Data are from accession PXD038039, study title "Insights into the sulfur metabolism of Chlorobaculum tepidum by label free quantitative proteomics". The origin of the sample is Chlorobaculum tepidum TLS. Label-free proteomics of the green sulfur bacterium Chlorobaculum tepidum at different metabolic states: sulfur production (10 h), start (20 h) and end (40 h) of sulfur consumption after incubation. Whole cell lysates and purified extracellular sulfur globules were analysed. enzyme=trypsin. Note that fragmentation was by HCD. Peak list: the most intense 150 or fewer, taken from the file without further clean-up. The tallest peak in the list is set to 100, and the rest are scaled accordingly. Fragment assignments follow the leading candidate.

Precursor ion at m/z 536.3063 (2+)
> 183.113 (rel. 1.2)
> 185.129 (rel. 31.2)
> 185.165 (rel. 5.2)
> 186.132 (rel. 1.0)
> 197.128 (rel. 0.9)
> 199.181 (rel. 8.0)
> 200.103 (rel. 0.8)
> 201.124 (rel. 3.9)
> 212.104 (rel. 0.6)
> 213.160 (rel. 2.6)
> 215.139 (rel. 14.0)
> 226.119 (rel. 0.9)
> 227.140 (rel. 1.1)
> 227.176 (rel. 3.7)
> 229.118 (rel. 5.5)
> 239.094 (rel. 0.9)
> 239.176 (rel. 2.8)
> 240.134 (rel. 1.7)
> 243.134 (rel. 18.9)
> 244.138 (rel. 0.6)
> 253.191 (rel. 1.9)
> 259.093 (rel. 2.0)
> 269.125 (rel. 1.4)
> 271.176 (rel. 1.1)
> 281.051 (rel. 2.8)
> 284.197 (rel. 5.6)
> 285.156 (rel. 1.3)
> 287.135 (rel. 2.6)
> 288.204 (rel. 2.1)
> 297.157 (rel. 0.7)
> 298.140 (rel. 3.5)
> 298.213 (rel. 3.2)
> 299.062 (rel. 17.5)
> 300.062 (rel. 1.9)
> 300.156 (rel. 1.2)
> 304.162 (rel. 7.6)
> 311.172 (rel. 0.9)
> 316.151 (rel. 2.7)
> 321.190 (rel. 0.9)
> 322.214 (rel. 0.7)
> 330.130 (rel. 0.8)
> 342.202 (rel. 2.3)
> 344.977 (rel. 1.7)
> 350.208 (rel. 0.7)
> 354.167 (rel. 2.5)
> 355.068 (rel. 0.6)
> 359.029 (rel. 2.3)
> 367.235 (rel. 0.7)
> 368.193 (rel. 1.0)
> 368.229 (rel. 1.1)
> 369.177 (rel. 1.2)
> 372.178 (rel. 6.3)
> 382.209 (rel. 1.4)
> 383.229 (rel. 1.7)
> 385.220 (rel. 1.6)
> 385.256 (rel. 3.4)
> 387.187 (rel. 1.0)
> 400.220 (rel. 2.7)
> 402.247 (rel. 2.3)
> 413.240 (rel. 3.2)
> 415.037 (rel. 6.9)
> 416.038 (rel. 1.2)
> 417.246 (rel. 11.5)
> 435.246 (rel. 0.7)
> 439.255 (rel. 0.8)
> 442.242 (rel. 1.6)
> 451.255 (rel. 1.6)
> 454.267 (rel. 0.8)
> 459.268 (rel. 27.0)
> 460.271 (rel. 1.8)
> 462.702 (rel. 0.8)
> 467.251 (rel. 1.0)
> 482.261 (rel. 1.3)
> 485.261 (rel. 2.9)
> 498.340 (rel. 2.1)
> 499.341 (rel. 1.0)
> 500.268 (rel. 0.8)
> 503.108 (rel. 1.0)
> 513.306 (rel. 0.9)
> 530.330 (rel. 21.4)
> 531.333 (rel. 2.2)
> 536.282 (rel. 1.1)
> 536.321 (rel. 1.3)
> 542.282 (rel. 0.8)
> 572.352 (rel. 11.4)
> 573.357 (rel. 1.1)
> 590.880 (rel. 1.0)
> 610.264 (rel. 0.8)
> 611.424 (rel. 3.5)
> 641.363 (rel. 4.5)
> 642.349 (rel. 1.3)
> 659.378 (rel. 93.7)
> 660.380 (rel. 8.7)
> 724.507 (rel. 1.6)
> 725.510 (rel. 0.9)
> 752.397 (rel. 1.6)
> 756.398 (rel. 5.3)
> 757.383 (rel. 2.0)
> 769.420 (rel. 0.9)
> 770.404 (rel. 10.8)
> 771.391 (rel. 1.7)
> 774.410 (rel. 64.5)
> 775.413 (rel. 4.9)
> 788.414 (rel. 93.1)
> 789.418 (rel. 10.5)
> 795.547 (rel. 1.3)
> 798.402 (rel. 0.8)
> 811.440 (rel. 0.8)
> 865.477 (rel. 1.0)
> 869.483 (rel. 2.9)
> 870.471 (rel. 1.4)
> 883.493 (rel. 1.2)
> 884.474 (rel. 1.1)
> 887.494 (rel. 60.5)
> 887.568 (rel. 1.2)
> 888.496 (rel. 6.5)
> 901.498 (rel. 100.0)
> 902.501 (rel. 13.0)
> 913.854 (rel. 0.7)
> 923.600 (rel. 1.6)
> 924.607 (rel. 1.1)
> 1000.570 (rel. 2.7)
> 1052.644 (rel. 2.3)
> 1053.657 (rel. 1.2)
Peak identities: 901.498 = y7, 659.378 = y5, 788.414 = y6, 530.330 = y4, 243.134 = IE internal, 215.139 = IE-CO internal, 902.501 = y7 iso1, 417.246 = y3, 770.404 = y6-H2O, 789.418 = y6 iso1, 660.380 = y5 iso1, 304.162 = y2, 372.178 = IEE internal, 284.197 = b3, 185.165 = VI-CO internal, 641.363 = y5-H2O, 413.240 = b4, 485.261 = IEEL internal, 1000.570 = y8, 400.220 = y3-NH3, 213.160 = VI internal, 287.135 = y2-NH3, 354.167 = IEE-H2O internal, 342.202 = VIE internal, 531.333 = y4 iso1, 259.093 = EE internal, 771.391 = y6-NH3, 451.255 = y7^2+, 642.349 = y5-NH3, 883.493 = y7-H2O, 884.474 = y7-NH3, 513.306 = y4-NH3, 542.282 = b5, 244.138 = IE internal iso1
Leading candidate: AVIEELLER 0.99
Modified residues: none; Monoisotopic mass: 1070.5972 Da; Matched intensity: 56%; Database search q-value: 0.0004; From protein: Endonuclease MutS2 (mutS2, Q8KFJ2); Protein's organism: Chlorobaculum tepidum; Neutral mass: 1070.598 Da
Further peaks fit a co-eluting peptide: LLAQKEQALIIPIR, charge 3, m/z 536.01; its peaks: 227.176 = b2, 288.204 = y2, 298.213 = b3, 385.256 = y3, 498.340 = y4, 611.424 = y5, 724.507 = y6, 795.547 = y7, 923.600 = y8, 1052.644 = y9